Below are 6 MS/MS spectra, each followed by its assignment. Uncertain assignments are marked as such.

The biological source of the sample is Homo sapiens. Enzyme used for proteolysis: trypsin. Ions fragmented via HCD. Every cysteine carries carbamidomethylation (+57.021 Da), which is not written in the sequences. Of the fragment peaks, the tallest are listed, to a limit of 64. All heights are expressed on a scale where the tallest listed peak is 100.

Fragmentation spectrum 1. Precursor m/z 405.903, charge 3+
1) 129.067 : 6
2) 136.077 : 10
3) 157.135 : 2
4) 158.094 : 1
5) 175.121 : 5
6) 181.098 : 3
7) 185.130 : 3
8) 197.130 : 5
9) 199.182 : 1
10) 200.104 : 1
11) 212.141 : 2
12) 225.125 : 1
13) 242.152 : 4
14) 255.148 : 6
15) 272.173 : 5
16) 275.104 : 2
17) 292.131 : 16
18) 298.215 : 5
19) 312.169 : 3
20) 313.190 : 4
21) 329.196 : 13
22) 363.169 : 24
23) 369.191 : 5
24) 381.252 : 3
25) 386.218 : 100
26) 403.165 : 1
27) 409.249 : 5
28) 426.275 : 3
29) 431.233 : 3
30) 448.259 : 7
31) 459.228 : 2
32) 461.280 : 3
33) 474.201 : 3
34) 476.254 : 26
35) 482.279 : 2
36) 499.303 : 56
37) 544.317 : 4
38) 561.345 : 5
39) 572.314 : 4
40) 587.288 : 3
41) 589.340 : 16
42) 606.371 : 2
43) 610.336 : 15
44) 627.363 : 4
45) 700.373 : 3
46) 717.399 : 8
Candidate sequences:
- YQALLQLGGPR | 0.99
Order taken from the database: Y1-Q2
Annotated peaks:
- 136.08: imm. Y
- 157.14: int. AL-CO
- 158.09: y1-NH3
- 175.12: y1
- 185.13: int. AL
- 200.10: int. QA
- 242.15: int. LQ
- 255.15: y2-NH3
- 272.17: y2
- 275.10: b2-NH3
- 292.13: b2
- 298.22: int. ALL
- 312.17: y3-NH3
- 313.19: int. QAL
- 329.20: y3
- 363.17: b3
- 369.19: y4-NH3
- 386.22: y4
- 426.28: int. QALL
- 448.26: a4
- 459.23: b4-NH3
- 476.25: b4
- 482.28: y5-NH3
- 499.30: y5
- 561.35: a5
- 572.31: b5-NH3
- 589.34: b5
- 610.34: y6-NH3
- 627.36: y6
- 700.37: b6-NH3
- 717.40: b6

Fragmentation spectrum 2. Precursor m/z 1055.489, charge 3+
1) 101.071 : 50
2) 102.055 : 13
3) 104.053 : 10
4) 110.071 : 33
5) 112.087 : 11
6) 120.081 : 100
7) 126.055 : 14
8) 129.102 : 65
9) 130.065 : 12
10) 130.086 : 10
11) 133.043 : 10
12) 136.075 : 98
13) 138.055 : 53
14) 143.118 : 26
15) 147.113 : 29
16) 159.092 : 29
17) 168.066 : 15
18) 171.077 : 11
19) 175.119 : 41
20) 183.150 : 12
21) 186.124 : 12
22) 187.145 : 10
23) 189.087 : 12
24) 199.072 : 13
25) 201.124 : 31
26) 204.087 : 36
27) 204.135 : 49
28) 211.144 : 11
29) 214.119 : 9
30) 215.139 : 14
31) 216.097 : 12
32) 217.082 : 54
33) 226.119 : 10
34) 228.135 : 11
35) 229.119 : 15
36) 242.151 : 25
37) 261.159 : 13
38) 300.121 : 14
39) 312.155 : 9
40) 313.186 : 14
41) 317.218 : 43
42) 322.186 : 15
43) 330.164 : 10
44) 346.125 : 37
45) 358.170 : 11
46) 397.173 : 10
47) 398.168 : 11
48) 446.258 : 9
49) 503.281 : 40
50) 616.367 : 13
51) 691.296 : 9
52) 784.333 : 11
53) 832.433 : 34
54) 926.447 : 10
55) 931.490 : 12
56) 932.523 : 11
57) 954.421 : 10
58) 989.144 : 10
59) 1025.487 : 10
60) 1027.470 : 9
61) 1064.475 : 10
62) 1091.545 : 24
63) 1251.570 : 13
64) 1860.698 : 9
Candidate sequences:
- SEEMTLAQLFLQ[Deamidated]SEAAYCCVSELGELGK | 0.40
- SEEMTLAQ[Deamidated]LFLQSEAAYCCVSELGELGK | 0.35
- SEEMTLAQLFLQSEAAYCCVSELGELGK at M+1 | 0.10
Annotated peaks (top candidate):
- 101.07: imm. Q
- 102.06: imm. E
- 104.05: imm. M
- 120.08: imm. F
- 129.10: y1-H2O
- 130.09: y1-NH3
- 133.04: imm. C(cam)
- 136.08: imm. Y
- 147.11: y1
- 186.12: y2-H2O
- 187.15: int. TL-CO
- 189.09: a2
- 199.07: b2-H2O
- 204.14: y2
- 215.14: int. TL
- 217.08: b2
- 242.15: int. QL
- 261.16: int. LF
- 312.16: int. LQ[Deamidated]S-H2O
- 313.19: int. LAQ
- 317.22: y3
- 330.16: int. LQ[Deamidated]S
- 346.13: b3
- 446.26: y4
- 503.28: y5
- 616.37: y6
- 691.30: b6
- 832.43: y8
- 1091.55: y10
- 1251.57: y11

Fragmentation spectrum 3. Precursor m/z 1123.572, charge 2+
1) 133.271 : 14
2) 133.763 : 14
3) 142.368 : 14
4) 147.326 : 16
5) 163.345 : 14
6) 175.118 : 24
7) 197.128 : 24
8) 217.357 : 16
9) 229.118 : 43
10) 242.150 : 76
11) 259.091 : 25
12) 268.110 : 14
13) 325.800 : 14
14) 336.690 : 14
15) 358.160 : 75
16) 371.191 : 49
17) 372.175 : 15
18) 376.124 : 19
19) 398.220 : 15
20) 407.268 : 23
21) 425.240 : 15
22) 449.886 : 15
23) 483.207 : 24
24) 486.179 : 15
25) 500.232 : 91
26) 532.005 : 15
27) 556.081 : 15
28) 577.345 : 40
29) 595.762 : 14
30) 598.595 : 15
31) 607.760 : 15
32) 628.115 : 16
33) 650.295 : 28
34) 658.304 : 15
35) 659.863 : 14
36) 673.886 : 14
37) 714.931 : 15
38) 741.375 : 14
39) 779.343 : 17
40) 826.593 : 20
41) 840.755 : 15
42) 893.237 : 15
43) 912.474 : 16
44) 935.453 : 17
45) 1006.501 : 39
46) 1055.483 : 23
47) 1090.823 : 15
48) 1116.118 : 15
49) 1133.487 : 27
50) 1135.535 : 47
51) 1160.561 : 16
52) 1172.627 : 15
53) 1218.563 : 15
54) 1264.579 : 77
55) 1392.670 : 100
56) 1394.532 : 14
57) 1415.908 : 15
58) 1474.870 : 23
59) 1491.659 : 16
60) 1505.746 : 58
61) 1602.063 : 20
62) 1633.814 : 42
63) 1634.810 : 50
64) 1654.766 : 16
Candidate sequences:
- LQEEIQLKEEAENN[Deamidated]LAAFR | 0.95
Order taken from the database: L1-Q2, E12-N14, L15-F18
Annotated peaks:
- 175.12: y1
- 229.12: int. N[Deamidated]L
- 242.15: b2
- 259.09: int. EE
- 371.19: b3
- 372.18: int. EEI
- 483.21: b4-NH3
- 500.23: b4
- 577.35: y5
- 741.38: b6
- 935.45: y8
- 1006.50: y9
- 1135.54: y10
- 1264.58: y11
- 1392.67: y12
- 1505.75: y13
- 1633.81: y14
- 1634.81: y14 13C

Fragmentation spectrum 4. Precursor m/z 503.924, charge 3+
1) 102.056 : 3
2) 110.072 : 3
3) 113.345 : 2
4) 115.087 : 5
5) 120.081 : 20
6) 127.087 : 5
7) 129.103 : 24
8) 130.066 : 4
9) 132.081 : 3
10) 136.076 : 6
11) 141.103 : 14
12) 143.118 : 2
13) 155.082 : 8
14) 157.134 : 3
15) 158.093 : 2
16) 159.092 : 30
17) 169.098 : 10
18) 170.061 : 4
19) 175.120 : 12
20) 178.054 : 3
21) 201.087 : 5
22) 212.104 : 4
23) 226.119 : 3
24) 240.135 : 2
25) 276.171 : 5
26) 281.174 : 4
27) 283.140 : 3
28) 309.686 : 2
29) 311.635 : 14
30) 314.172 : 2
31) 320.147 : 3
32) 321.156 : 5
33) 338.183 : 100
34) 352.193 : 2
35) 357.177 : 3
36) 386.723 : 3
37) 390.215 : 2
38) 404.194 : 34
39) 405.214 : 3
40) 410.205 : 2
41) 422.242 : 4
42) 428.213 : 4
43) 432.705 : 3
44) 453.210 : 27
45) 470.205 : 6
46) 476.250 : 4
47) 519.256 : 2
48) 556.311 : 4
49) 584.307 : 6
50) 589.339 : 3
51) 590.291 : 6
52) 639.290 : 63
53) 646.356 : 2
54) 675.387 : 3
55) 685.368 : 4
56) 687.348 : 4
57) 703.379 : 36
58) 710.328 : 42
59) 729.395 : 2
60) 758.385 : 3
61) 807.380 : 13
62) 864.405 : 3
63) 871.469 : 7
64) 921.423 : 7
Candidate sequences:
- FKEALGGPAWDYR | 0.98
Order taken from the database: F1-K2
Annotated peaks:
- 102.06: imm. E
- 120.08: imm. F
- 127.09: int. GP-CO
- 136.08: imm. Y
- 141.10: int. PA-CO
- 155.08: int. GP
- 158.09: y1-NH3
- 159.09: imm. W
- 169.10: int. PA
- 175.12: y1
- 201.09: int. EA
- 212.10: int. GGP
- 226.12: int. GPA
- 276.17: b2
- 283.14: int. GGPA
- 311.64: y4-NH3(2+)
- 314.17: int. EAL
- 320.15: y4(2+)
- 321.16: y2-NH3
- 338.18: y2
- 352.19: b7(2+)
- 404.19: y6(2+)
- 405.21: b3
- 432.71: y7(2+)
- 453.21: y3
- 470.21: int. PAWD
- 476.25: b4
- 589.34: b5
- 639.29: y4
- 646.36: b6
- 675.39: a7
- 685.37: b7-H2O
- 703.38: b7
- 710.33: y5
- 807.38: y6
- 864.41: y7
- 871.47: b9
- 921.42: y8

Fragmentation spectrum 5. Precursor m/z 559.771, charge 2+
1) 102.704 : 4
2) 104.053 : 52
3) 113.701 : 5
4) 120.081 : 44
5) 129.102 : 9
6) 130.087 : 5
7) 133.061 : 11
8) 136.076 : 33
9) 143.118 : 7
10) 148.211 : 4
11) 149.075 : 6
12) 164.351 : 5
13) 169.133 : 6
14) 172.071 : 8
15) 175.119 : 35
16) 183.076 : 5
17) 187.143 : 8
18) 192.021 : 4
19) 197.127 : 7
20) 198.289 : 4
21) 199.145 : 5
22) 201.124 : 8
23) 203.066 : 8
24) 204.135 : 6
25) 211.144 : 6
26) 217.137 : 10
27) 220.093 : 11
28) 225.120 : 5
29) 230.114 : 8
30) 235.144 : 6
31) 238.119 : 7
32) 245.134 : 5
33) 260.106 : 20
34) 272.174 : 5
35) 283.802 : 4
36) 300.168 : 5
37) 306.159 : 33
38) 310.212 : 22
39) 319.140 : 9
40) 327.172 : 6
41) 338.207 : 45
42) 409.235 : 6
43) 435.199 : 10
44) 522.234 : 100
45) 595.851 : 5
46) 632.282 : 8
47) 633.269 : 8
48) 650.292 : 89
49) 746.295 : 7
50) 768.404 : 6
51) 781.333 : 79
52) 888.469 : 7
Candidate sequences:
- [Gln->pyro-Glu]-QLIMQSEMR | 0.99
Order taken from the database: Q1-I3
Annotated peaks:
- 104.05: imm. M
- 175.12: y1
- 197.13: a2
- 217.14: int. IM-CO
- 245.13: int. IM
- 260.11: int. MQ
- 306.16: y2
- 310.21: a3
- 338.21: b3
- 435.20: y3
- 522.23: y4
- 632.28: y5-H2O
- 633.27: y5-NH3
- 650.29: y5
- 781.33: y6

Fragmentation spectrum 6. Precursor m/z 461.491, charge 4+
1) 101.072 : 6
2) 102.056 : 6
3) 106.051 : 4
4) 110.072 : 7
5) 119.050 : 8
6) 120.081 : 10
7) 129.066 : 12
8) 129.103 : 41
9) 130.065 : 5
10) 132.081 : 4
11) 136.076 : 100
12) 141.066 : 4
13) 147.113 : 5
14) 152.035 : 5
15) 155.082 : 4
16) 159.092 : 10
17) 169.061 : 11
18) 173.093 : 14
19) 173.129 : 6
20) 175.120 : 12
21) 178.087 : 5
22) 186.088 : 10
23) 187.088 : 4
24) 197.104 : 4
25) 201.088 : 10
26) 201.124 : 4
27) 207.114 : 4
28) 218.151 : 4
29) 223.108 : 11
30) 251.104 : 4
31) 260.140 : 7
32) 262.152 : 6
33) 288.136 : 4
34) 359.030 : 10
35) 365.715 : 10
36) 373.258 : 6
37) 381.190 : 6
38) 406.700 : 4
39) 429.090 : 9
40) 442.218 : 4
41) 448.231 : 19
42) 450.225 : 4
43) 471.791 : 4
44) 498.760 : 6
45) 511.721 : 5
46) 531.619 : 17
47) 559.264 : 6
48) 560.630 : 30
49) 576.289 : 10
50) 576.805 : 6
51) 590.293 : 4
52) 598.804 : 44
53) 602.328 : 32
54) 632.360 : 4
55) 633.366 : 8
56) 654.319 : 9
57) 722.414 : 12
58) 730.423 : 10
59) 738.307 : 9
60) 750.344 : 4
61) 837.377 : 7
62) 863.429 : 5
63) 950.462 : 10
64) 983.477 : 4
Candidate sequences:
- YSSYREDVLKGGDVVR | 0.90
Order taken from the database: S3-D7, V8-L9, G11-D13
Annotated peaks:
- 102.06: imm. E
- 136.08: imm. Y
- 175.12: y1
- 223.11: a2
- 251.10: b2
- 365.72: y7(2+)
- 373.26: y3
- 471.79: y9(2+)
- 531.62: y14(3+)
- 560.63: y15(3+)
- 602.33: y6
- 730.42: y7